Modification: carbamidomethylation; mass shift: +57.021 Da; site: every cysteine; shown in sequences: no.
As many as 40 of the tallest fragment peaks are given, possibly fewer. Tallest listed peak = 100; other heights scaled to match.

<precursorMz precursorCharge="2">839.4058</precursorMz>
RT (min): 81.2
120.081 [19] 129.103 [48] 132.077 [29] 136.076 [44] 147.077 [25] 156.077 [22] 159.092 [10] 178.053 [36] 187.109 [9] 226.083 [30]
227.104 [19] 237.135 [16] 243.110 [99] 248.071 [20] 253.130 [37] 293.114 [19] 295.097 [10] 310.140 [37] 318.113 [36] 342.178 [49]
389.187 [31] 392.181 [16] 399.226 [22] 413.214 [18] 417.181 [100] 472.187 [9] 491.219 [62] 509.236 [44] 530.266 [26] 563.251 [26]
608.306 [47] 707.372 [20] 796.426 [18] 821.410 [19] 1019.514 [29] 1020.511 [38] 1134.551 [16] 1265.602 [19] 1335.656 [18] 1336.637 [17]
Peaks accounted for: [(1020.511, "y(9)"), (1134.551, "y(10)"), (1265.602, "y(11)"), (1336.637, "y(12)"), (243.110, "b(2)"), (342.178, "b(3)"), (413.214, "b(4)"), (129.103, "y(1)-H2O"), (389.187, "y(7)-NH3++"), (226.083, "b(2)-NH3"), (472.187, "internal-MNPE"), (120.081, "immonium F")]
Suggested sequence: NQVAMNPENTVFDAK
Confidence: very likely
Precursor error: +8.5 ppm; Share of listed intensity explained: 32%; Cleavages seen: 5 of 14; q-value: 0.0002; Source protein: Uncharacterized protein (NEMVEDRAFT_v1g189485, A7SG65); Position in protein: 57-71; Taxon: Nematostella vectensis; Measured neutral mass: 1676.797 Da

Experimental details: This sample is of Nematostella vectensis origin. Sample details: material: whole polyps (3 females pooled); strain: North Carolina population; treatment: control (20 °C, normal conditions). Cleavage enzyme: trypsin. Fragmentation by HCD; spectra measured on Q Exactive.